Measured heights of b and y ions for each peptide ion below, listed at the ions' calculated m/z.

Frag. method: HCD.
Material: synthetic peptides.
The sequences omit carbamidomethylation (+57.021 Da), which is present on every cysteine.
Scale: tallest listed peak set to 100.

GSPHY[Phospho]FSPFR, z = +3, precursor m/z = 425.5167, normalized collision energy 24
mz:565.745, abundance:100, ion:y_8++
mz:419.240, abundance:29, ion:y_3
mz:210.124, abundance:14, ion:y_3++
mz:517.218, abundance:14, ion:y_7++
mz:145.061, abundance:12, ion:b_2
mz:506.272, abundance:8, ion:y_4
mz:896.370, abundance:6, ion:y_6
mz:175.119, abundance:4, ion:y_1
mz:322.187, abundance:4, ion:y_2
mz:653.341, abundance:3, ion:y_5
mz:769.271, abundance:3, ion:b_6
mz:253.640, abundance:2, ion:y_4++
mz:856.303, abundance:2, ion:b_7
mz:428.655, abundance:1, ion:b_7++

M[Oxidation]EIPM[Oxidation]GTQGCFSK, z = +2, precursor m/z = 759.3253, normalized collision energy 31
mz:1128.481, abundance:100, ion:y_10
mz:390.169, abundance:80, ion:b_3
mz:277.085, abundance:70, ion:b_2
mz:564.744, abundance:47, ion:y_10++
mz:884.393, abundance:18, ion:y_8
mz:147.113, abundance:7, ion:y_1
mz:598.265, abundance:7, ion:y_5
mz:1031.428, abundance:7, ion:y_9
mz:234.145, abundance:6, ion:y_2
mz:381.213, abundance:3, ion:y_3
mz:621.286, abundance:3, ion:y_11++
mz:541.244, abundance:2, ion:y_4
mz:726.324, abundance:2, ion:y_6
mz:1241.565, abundance:2, ion:y_11

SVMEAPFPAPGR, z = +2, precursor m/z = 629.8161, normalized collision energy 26
mz:741.404, abundance:100, ion:y_7
mz:812.441, abundance:19, ion:y_8
mz:497.283, abundance:17, ion:y_5
mz:518.228, abundance:12, ion:b_5
mz:941.484, abundance:12, ion:y_9
mz:447.191, abundance:10, ion:b_4
mz:187.108, abundance:9, ion:b_2
mz:1072.524, abundance:9, ion:y_10
mz:329.193, abundance:8, ion:y_3
mz:371.206, abundance:8, ion:y_7++
mz:406.724, abundance:8, ion:y_8++
mz:318.148, abundance:6, ion:b_3
mz:536.766, abundance:6, ion:y_10++
mz:644.352, abundance:3, ion:y_6
mz:762.349, abundance:2, ion:b_7
mz:400.230, abundance:1, ion:y_4
mz:615.281, abundance:1, ion:b_6
mz:930.439, abundance:1, ion:b_9